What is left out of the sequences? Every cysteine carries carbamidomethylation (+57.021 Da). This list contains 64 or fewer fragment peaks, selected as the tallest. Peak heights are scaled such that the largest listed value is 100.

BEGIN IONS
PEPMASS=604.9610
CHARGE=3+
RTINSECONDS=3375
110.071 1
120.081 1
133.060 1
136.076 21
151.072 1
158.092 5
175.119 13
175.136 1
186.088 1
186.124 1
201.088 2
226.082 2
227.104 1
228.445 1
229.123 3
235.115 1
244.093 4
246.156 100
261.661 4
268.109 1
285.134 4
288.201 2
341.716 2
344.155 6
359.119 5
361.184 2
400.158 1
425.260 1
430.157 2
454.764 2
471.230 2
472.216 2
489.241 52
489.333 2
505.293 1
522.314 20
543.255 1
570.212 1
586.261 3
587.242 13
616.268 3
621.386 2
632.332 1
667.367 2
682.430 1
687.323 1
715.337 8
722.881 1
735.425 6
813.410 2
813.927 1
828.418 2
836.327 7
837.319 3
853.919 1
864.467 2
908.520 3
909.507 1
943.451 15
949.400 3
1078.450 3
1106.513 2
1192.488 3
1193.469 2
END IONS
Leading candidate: FHDFSSDLENVPHLR
Est. probability: 99%
Also possible: none in contention
Mods: none
Calculated mass: 1811.8591 Da
Protein match: Prolargin (Prelp, Q9EQP5)
Measured neutral mass: 1811.861 Da
Order not shown by the fragments: F1-H2, F4-D7
Peak assignments:
mz,ion
110.071,immonium H
120.081,immonium F
158.092,y1-NH3
175.119,y1
261.661,y4 2+
285.134,b2
288.201,y2
400.158,b3
425.260,y3
505.293,y4-NH3
522.314,y4
621.386,y5
735.425,y6
836.327,b7
864.467,y7
949.400,b8
1078.450,b9
1192.488,b10

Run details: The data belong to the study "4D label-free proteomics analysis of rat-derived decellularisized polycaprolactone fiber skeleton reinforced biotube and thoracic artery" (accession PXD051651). Source species: Rattus norvegicus. The sample: material: decellularized polycaprolactone fiber reinforced biotube. Protein digestion was performed with trypsin. Precursors were fragmented using HCD; instrument: Orbitrap Fusion.